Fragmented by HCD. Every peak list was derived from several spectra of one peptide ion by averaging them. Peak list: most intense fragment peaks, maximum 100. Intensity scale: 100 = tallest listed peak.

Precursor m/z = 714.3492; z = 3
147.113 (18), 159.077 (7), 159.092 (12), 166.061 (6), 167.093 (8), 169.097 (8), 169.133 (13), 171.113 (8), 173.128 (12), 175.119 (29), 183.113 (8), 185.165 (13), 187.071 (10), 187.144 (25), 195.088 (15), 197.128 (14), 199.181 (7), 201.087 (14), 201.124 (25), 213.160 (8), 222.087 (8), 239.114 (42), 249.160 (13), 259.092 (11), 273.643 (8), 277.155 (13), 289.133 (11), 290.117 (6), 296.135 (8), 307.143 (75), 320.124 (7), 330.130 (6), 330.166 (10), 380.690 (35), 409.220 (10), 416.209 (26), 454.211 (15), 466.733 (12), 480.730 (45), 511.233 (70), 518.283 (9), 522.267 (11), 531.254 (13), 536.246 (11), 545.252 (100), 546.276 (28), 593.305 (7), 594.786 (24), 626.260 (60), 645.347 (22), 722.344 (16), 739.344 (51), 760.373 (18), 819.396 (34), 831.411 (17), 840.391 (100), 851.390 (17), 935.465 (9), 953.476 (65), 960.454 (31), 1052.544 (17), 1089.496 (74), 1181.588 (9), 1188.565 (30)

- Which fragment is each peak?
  [(147.113, "y1 +K"), (307.143, "y2 +C[+57.0215]"), (454.211, "y3 +F"), (511.233, "y4 +G"), (626.260, "y5 +D"), (739.344, "y6 +L"), (840.391, "y7 +T"), (953.476, "y8 +L"), (1052.544, "y9 +V"), (1181.588, "y10 +E"), (239.114, "b2 +TH"), (296.135, "b3 +G"), (409.220, "b4 +L"), (546.276, "b5 +H"), (273.643, "b5(2+)"), (645.347, "b6 +V"), (760.373, "b7 +D"), (380.690, "b7(2+)"), (831.411, "b8 +A"), (416.209, "b8(2+)"), (960.454, "b9 +E"), (480.730, "b9(2+)"), (1089.496, "b10 +E"), (545.252, "b10(2+)"), (1188.565, "b11 +V"), (594.786, "b11(2+)"), (289.133, "y2-H2O"), (290.117, "y2-NH3"), (935.465, "y8-H2O"), (536.246, "b10-H2O(2+)"), (518.283, "a5"), (159.077, "internal DA-CO"), (167.093, "internal HG-CO"), (171.113, "internal GL"), (185.165, "internal VL-CO"), (187.071, "internal DA"), (195.088, "internal HG"), (201.087, "internal AE"), (213.160, "internal VL"), (259.092, "internal EE"), (320.124, "internal DGF"), (330.130, "internal AEE"), (330.166, "internal TLD")]

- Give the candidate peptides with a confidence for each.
  THGLHVDAEEVLTLDGFC[+57.0215]K [high, 99%]

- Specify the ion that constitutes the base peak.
  At m/z 840.391: y7, corresponding to the last 7 residues (TLDGFCK), charge 1+.

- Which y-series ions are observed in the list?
  y1, y2, y3, y4, y5, y6, y7, y8, y9 and y10.

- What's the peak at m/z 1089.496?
  m/z 1089.496 corresponds to b10, i.e. the first 10 residues (THGLHVDAEE), charge 1+.